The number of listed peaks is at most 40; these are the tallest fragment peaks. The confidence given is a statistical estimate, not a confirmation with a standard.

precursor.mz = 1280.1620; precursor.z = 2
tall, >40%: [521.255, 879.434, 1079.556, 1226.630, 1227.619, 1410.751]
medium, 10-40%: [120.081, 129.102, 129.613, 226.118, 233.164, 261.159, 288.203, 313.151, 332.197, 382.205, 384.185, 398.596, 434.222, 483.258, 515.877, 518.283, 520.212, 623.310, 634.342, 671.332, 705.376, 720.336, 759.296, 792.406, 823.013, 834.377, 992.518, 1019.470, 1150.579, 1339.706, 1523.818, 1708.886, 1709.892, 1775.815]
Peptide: FLAAGNNYGQIAIFSLSSALSSEAK - 99%
Elemental formula: C115H179N29O37
Error: +3.0 ppm
Cleavages seen: 15 of 24
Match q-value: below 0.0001
Residues whose order the peaks leave open: F1-L2, A4-Y8, G9-Q10, S22-K25
Peaks accounted for:
| m/z | ion |
|---|---|
| 120.081 | immonium F |
| 129.102 | y1-H2O |
| 233.164 | a2 |
| 261.159 | b2 |
| 332.197 | b3 |
| 434.222 | y4 |
| 521.255 | y5 |
| 634.342 | y6 |
| 705.376 | y7 |
| 792.406 | y8 |
| 834.377 | b8-NH3 |
| 879.434 | y9 |
| 992.518 | y10 |
| 1019.470 | b10-NH3 |
| 1079.556 | y11 |
| 1226.630 | y12 |
| 1339.706 | y13 |
| 1410.751 | y14 |
| 1523.818 | y15 |
| 1708.886 | y17 |
| 1709.892 | y17 isotope |

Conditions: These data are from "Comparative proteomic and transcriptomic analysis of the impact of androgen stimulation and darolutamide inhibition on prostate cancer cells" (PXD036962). Organism: Homo sapiens. Sample conditions: strain: VCaP; material: prostate cancer cell line. Proteins were cut into peptides with trypsin. Precursors were fragmented using HCD; instrument: Q Exactive Plus.